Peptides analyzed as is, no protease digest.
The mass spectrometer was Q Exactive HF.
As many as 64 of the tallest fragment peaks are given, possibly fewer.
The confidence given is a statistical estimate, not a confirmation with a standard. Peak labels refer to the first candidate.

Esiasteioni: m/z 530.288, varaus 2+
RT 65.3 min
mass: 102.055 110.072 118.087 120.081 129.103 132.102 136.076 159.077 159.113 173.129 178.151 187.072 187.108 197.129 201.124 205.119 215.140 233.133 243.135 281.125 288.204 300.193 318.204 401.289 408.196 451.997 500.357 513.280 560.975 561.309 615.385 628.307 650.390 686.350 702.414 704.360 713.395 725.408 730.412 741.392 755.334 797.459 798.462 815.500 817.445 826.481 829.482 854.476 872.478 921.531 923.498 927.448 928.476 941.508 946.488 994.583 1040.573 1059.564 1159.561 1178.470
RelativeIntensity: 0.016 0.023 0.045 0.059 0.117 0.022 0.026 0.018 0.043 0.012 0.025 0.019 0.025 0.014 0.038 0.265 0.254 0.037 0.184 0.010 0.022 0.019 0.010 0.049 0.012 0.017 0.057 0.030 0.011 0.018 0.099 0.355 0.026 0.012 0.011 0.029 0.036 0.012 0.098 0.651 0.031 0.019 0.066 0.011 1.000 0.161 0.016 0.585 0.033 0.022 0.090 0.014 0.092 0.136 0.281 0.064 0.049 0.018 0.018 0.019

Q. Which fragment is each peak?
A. y7 at 817.445, y8 at 946.488, a2 at 215.140, b2 at 243.135, y5 at 615.385, y6 at 730.412, b8 at 928.476, y4 at 500.357, y3 at 401.289, y2 at 288.204, y1 at 132.102, Imm-E at 102.055

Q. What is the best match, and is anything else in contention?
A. LESDDVLRL (0.99)

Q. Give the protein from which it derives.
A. Transmembrane protein 131-like (TMEM131L, A2VDJ0), residues 250 to 258.

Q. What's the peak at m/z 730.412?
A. Identity of m/z 730.412: y6 - the last 6 residues (DDVLRL), charge 1+.

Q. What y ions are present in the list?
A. y1, y2, y3, y4, y5, y6, y7 and y8.

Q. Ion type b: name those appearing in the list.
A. b2 and b8.